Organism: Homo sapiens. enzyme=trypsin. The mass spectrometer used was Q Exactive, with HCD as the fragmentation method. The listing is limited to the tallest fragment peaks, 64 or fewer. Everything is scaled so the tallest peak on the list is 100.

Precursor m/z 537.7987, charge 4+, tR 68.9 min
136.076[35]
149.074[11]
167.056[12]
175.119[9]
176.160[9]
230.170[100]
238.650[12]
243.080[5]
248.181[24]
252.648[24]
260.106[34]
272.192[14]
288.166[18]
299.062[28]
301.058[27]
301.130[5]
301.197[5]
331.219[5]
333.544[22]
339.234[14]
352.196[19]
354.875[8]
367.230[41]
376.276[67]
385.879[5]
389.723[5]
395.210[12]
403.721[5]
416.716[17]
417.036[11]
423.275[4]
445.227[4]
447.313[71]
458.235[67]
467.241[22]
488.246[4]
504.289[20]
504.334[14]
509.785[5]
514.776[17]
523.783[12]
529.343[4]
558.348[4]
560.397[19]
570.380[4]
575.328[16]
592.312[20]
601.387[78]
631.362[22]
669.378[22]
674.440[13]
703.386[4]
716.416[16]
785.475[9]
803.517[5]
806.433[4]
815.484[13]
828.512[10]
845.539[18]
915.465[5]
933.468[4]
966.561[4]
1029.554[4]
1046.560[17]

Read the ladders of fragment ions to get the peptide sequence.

Precursor record: m/z 537.7987 | charge 4+ | neutral mass 2147.166 Da.

y series | from C-terminus | start H2O + H+ (19.018):
y1 376.276: +357.258 = K(+229.16)
y2 447.313: +71.037 = A
y3 560.397: +113.084 = L/I
y4 674.440: +114.043 = N
Whole peptide (MH+) minus the last y ion: 1473.73 = an unresolved gap

b series, N-terminal residue first, counted from a proton (1.007):
b1 367.230: +366.223 = H with the terminal +229.16
b2 504.289: +137.059 = H
b3 575.328: +71.039 = A
b4 703.386: +128.058 = Q
b6 933.468: +230.082 = a gap, perhaps E + T
b7 1046.560: +113.092 = L/I

The complement of y 674.440 lies 428.18 from b 1046.560: an unresolved gap

Reading, N- to C-terminus: (tmt)-HHAQ{230.082}L{428.18}NLAK(tmt) (unresolved stretches are given as masses). L stands for leucine or isoleucine, which have the same mass.

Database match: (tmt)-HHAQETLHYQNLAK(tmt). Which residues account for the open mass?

230.082 = ET (calculated 230.090)
428.18 = HYQ (calculated 428.181)
Its calculated mass is 2147.164 Da, and the precursor gives 2147.166.

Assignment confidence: very strong, 99%
Peak annotations: intact tag 230.170; y2 447.313; y1 376.276; b6-H2O++ 458.235; b1 367.230; immonium Y 136.076; b2++ 252.648; b6++ 467.241; b2 504.289; b8++ 592.312; b4++ 352.196; y3 560.397; b3++ 288.166; b5++ 416.716; b7 1046.560; b7-H2O++ 514.776; b3 575.328; a1 339.234; y3-NH3++ 272.192; y4 674.440; b7++ 523.783; b8+++ 395.210; y5-NH3 785.475; int. HY 301.130; b6-H2O 915.465; b6 933.468; b4 703.386